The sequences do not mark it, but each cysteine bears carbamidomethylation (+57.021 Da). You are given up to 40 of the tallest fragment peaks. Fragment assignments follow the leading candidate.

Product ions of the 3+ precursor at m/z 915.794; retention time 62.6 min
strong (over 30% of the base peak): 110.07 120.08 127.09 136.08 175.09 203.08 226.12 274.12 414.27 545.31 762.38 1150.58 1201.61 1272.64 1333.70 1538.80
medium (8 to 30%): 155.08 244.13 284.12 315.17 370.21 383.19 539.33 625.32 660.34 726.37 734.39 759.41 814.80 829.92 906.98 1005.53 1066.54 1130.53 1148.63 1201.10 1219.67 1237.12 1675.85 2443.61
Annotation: 414.27 = y4, 545.31 = y5 +M, 660.34 = y6 +D, 759.41 = y7 +V, 1005.53 = y9 +FV, 1538.80 = y14, 1675.85 = y15 +H, 1066.54 = y19²⁺, 1150.58 = y21²⁺ +PA, 1201.10 = y22²⁺ +T, 203.08 = b2 +AM, 274.12 = b3 +A, 829.92 = y15-NH3²⁺, 175.09 = a2, 127.09 = internal PG-CO, 155.08 = internal PG, 226.12 = internal AAT-H2O, 244.13 = internal AAT, 284.12 = internal PAD, 383.19 = internal PADV, 625.32 = internal PADVIE, 110.07 = immonium H, 120.08 = immonium F, 136.08 = immonium Y, 1201.61 = y22²⁺+i
Suggested sequence: AMAATPADVIEHPSSYVFVVDMPGIK
Match confidence: 0.90
Next best: -
Modifications: none; Formula: C124H193N29O37S2; Calculated mass: 2744.3554 Da; Share of listed intensity explained: 76%; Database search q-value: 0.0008; Protein's organism: Brassica napus; Observed mass: 2744.360 Da; Order taken from the database: A1-M2, P6-A7, D8-E11, P13-V17, F18-V19, P23-K26

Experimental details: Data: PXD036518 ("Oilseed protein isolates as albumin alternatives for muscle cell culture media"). Conditions of this sample: organism: Brassica napus; material: rapeseed protein isolate; extract: alkaline extraction, acid precipitation, soluble at pH 7.2, ultrafiltration 3 kDa. The peptides come from proteins digested with trypsin. Spectra from Orbitrap Exploris 480, fragmentation method HCD.